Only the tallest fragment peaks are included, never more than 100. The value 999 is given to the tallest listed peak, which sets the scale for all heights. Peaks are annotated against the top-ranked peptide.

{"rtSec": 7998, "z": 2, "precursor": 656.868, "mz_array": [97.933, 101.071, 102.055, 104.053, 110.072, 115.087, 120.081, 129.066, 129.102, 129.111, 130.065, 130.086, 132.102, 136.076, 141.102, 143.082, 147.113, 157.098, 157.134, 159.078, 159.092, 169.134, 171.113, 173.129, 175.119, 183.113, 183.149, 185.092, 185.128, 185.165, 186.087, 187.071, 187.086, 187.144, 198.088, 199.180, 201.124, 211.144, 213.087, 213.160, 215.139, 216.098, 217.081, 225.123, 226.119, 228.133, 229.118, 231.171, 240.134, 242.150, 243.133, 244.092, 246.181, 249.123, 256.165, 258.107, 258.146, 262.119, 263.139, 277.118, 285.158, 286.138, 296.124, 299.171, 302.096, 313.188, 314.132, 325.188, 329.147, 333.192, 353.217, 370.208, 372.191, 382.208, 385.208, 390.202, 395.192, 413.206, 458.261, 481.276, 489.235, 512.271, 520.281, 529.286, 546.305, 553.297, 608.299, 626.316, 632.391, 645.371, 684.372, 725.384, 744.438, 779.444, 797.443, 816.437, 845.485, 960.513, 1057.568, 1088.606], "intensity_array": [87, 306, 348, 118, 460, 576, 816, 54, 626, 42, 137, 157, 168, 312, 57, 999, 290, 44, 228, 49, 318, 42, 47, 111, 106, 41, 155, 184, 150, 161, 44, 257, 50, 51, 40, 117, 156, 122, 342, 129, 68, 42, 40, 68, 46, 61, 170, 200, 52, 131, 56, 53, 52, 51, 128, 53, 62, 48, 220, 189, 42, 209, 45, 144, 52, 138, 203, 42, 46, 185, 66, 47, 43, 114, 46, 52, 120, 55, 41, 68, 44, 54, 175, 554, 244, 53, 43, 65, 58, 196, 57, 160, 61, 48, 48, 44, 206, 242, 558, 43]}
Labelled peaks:
  147.11 y1
  333.19 y2
  546.31 y4
  645.37 y5
  744.44 y6
  845.49 y7
  960.51 y8
  1057.57 y9
  529.29 y9++
  143.08 b1
  256.17 b2
  353.22 b3
  129.10 y1-H2O
  130.09 y1-NH3
  520.28 y9-H2O++
  115.09 a1
  296.12 int PDT-H2O
  313.19 int VVN
  314.13 int PDT
  413.21 int PDTV
  512.27 int PDTVV
  626.32 int PDTVVN
  159.09 imm W
Best hit: [Carbamyl]-VLPDTVVNVWK 0.85
Modifications: carbamylation on the N-terminus
Elemental formula: C61H97N15O17
Monoisotopic mass: 1311.7187 Da
Share of listed intensity explained: 41%
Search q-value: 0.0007
Source protein: Beta-hexosaminidase (NEMVEDRAFT_v1g237718, A7RET7)
Protein's organism: Nematostella vectensis
Neutral mass: 1311.721 Da
Order taken from the database: N8-V9

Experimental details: The sample material stems from Nematostella vectensis. enzyme=trypsin. Fragmentation by HCD; spectra measured on Q Exactive.